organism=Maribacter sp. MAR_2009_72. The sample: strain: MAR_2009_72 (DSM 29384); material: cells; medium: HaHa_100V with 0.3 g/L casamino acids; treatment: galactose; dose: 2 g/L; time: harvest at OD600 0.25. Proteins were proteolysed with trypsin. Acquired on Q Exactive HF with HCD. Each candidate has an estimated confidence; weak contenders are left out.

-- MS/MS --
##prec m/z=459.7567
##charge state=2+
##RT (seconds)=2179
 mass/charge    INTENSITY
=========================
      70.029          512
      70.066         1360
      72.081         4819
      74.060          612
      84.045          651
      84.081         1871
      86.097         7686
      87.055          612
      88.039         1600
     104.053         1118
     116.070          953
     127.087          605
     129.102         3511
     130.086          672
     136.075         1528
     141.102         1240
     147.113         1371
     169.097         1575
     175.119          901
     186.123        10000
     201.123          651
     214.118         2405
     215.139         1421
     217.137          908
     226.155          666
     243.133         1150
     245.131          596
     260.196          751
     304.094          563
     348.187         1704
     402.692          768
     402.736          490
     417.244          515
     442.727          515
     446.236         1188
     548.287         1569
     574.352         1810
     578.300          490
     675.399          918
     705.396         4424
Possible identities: {"NVMILGGSK": "99%"}
Chemical formula: C39H71N11O12S
Error: -1.7 ppm
Bonds covered: 5 of 8
Observed mass: 917.499 Da
Residues the ladder does not order: G6-S8
Fragment assignments:
mz,ion
72.081,immonium V
84.081,immonium K-NH3
86.097,immonium L/I
87.055,a1
104.053,immonium M
129.102,y1-H2O
130.086,y1-NH3
147.113,y1
186.123,a2
214.118,b2
217.137,int MI-CO
245.131,int MI
348.187,y4
402.736,y8^2
574.352,y6
705.396,y7